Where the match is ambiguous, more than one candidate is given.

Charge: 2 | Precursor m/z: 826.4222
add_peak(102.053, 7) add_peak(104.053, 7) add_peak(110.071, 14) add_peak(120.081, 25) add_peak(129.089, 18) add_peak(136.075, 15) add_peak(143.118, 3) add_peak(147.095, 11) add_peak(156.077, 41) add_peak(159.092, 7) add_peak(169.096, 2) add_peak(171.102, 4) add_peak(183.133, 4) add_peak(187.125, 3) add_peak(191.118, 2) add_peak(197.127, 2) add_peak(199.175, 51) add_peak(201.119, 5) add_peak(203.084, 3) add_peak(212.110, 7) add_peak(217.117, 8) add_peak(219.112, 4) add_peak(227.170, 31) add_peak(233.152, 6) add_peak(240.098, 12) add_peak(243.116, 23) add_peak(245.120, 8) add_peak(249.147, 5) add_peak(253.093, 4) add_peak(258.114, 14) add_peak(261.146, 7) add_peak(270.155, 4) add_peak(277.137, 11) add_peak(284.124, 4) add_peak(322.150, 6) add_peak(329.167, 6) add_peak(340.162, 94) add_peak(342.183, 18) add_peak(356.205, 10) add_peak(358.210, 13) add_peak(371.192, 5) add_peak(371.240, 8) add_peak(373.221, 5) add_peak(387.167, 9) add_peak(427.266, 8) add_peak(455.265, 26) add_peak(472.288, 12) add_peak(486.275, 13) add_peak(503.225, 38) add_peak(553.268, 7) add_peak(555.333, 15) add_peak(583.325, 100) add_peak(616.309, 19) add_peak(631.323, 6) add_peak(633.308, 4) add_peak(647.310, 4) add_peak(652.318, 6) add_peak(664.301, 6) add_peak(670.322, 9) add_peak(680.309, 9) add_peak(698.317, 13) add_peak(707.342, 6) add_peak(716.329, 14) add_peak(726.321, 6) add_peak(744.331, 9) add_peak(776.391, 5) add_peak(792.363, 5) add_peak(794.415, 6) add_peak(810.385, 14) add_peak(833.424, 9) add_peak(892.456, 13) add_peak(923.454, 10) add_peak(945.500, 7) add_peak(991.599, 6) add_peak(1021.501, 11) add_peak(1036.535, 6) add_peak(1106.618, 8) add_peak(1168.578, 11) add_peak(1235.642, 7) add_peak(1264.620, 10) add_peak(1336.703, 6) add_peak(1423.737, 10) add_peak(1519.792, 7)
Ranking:
1. LLEQFEYILYPSH: very strong, 99%
PTMs: none; Calculated mass: 1650.8294 Da; Precursor error: +0.3 ppm; Bonds covered: 8 of 12; Observed mass: 1650.830 Da; Order not shown by the fragments: L1-Q4, P11-S12
Labelled peaks: 110.07 = immonium H, 120.08 = immonium F, 136.08 = immonium Y, 156.08 = y1, 322.15 = y3-18, 340.16 = y3, 371.19 = int(LEQ), 503.23 = y4, 553.27 = int(FEYI), 616.31 = y5, 892.46 = y7, 923.45 = b7, 1021.50 = y8, 1036.54 = b8, 1168.58 = y9

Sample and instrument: Proteins were digested with trypsin.